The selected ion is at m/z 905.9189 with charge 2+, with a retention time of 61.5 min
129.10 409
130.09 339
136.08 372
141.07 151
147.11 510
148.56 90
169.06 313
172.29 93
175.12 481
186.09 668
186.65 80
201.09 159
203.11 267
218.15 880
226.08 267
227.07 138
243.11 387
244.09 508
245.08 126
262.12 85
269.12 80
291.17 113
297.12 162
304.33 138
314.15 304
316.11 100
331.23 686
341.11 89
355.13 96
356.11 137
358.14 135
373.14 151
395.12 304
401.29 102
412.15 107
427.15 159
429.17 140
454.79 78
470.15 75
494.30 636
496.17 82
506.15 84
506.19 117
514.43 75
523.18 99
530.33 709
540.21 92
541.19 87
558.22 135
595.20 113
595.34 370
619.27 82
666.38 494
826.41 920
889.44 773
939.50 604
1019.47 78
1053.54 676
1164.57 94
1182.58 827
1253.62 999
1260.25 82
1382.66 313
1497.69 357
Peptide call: ANQDEAENLC[+57.0215]ATYLAK - 99%
Modifications: carbamidomethylation on C10 | Formula: C75H119N21O29S | Mass error: +1.6 ppm | Neutral mass: 1809.823 Da | Stretches of unproven order: A1-N2
Ion assignments: 1253.62 (y_11), 826.41 (y_7), 218.15 (y_2), 1182.58 (y_10), 331.23 (y_3), 1053.54 (y_9), 186.09 (b_2), 494.30 (y_4), 939.50 (y_8), 147.11 (y_1), 244.09 (internal QD), 666.38 (y_6), 129.10 (y_1-H2O), 243.11 (internal NQ), 136.08 (Imm-Y), 595.34 (y_5), 1497.69 (y_13), 130.09 (y_1-NH3), 1382.66 (y_12), 169.06 (b_2-NH3), 314.15 (b_3), 297.12 (b_3-NH3), 201.09 (internal EA), 373.14 (internal QDE), 429.17 (b_4), 227.07 (internal DE-H2O), 358.14 (internal NQD), 558.22 (b_5), 245.08 (internal DE), 412.15 (b_4-NH3), 316.11 (internal DEA), 355.13 (internal QDE-H2O), 1164.57 (y_10-H2O), 540.21 (b_5-H2O), 541.19 (b_5-NH3)

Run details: Protein cleavage by trypsin. The measurements were made on Q Exactive.